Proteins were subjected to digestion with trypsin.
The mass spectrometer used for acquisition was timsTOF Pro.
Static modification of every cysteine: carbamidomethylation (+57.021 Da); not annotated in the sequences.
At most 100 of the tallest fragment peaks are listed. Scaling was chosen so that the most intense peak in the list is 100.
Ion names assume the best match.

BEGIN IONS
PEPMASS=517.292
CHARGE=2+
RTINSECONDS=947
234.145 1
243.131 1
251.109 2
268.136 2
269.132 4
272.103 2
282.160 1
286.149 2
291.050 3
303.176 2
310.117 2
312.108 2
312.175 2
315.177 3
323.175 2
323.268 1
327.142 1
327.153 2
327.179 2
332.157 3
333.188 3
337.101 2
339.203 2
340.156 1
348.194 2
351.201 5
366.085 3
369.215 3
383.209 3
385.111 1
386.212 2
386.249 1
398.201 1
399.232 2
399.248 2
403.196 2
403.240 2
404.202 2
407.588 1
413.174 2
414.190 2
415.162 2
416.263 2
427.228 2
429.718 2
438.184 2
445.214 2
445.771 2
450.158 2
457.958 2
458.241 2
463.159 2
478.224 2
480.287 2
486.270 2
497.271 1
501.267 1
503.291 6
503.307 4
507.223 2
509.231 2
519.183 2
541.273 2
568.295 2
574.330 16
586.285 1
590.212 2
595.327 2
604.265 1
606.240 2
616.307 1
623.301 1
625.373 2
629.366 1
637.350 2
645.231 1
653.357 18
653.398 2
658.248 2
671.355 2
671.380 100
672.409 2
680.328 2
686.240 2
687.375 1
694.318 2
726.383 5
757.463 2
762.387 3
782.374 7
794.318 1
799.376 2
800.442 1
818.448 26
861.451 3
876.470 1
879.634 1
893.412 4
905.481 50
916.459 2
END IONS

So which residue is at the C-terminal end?
Arginine [R].

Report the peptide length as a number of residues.
9 residues long.

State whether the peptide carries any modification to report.
No.

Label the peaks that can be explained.
| m/z | ion |
|---|---|
| 303.176 | y2 +QR |
| 416.263 | y3 +L |
| 503.291 | y4 +S |
| 574.330 | y5 +A |
| 671.380 | y6 +P |
| 818.448 | y7 +F |
| 905.481 | y8 +S |
| 286.149 | y2-NH3 |
| 399.232 | y3-NH3 |
| 486.270 | y4-NH3 |
| 800.442 | y7-H2O |
| 332.157 | int SFP |
| 403.196 | int SFPA |
| 497.271 | int PASLQ |

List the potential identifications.
KSFPASLQR - 0.99